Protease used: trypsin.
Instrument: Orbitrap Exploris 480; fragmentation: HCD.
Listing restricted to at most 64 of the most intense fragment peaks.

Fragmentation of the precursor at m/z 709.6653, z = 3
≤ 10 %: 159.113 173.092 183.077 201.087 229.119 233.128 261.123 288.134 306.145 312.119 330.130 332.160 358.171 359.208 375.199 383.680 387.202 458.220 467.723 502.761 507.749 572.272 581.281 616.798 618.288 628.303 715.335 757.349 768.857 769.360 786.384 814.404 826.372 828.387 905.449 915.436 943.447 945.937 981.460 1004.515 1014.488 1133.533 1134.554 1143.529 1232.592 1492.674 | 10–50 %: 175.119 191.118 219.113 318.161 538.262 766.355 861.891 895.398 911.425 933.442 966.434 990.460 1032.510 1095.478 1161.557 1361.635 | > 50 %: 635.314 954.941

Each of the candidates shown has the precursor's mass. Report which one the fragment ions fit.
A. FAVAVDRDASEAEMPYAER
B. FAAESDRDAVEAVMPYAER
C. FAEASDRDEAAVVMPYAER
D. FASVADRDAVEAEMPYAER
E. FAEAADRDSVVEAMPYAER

D: FASVADRDAVEAEMPYAER. Tally of matched b and y ions: 20 for A, 12 for B, 12 for C, 26 for D and 15 for E.

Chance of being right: 0.99
Annotated peaks: internal EA-CO 173.092, y1 175.119, internal EA-H2O 183.077, a2 191.118, internal EA 201.087, b2 219.113, internal VE 229.119, y4-NH3 2+ 261.123, b3-H2O 288.134, b3 306.145, internal EAE-H2O 312.119, y5 2+ 318.161, internal EAE 330.130, internal PYA 332.160, y3-NH3 358.171, y3 375.199, y6 2+ 383.680, b4-H2O 387.202, b9-H2O 2+ 458.220, b10-H2O 2+ 507.749, y4 538.262, b11-H2O 2+ 572.272, b11 2+ 581.281, b12 2+ 616.798, y5-NH3 618.288, y5 635.314, y6 766.355, y13 2+ 768.857, y13 2+ 13C 769.360, y14 2+ 826.372, y15 2+ 861.891, y7 895.398, a9 905.449, y16 2+ 911.425, b9-H2O 915.436, b9 933.442, y17-H2O 2+ 945.937, y17 2+ 954.941, y8 966.434, y18-H2O 2+ 981.460, y18 2+ 990.460, a10 1004.515, b10 1032.510, y9 1095.478, b11 1161.557, b12 1232.592, b13 1361.635, b14 1492.674